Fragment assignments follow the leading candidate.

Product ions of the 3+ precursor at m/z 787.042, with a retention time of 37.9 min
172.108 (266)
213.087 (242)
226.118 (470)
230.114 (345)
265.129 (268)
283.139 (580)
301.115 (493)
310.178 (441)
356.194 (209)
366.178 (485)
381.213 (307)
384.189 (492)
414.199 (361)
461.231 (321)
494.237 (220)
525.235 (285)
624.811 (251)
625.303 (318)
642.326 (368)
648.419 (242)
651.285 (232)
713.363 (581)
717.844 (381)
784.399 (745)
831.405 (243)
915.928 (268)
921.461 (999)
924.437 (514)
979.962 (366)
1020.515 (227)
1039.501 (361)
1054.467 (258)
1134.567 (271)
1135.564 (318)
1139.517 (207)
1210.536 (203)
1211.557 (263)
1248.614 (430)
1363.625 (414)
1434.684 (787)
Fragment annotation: 310.178 (y2 +YK), 381.213 (y3 +A), 642.326 (y5 +FN), 713.363 (y6 +A), 784.399 (y7 +A), 921.461 (y8 +H), 461.231 (y8^2+), 1020.515 (y9 +V), 1134.567 (y11 +GG), 1248.614 (y12 +N), 624.811 (y12^2+), 1363.625 (y13 +D), 1434.684 (y14 +A), 717.844 (y14^2+), 831.405 (y16^2+ +NI), 924.437 (y18^2+ +GE), 283.139 (b3 +GPQ), 384.189 (b4 +T), 625.303 (y5-NH3), 915.928 (y18-NH3^2+), 979.962 (y19-NH3^2+), 265.129 (b3-H2O), 366.178 (b4-H2O), 494.237 (b5-H2O), 356.194 (a4), 226.118 (internal PQ), 230.114 (internal QT), 301.115 (internal GEN), 414.199 (internal GENI), 1135.564 (y11 isotope)
Best hit: GPQTQGENIADNGGVHAAFNAYK
Match probability: 0.99
Mods: none
Formula: C101H151N31O35
Calculated monoisotopic mass: 2358.0989 Da
Share of listed intensity explained: 83%
Bonds covered: 15 of 22
Observed mass: 2358.104 Da

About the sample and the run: Protease used: trypsin. Fragmented by HCD.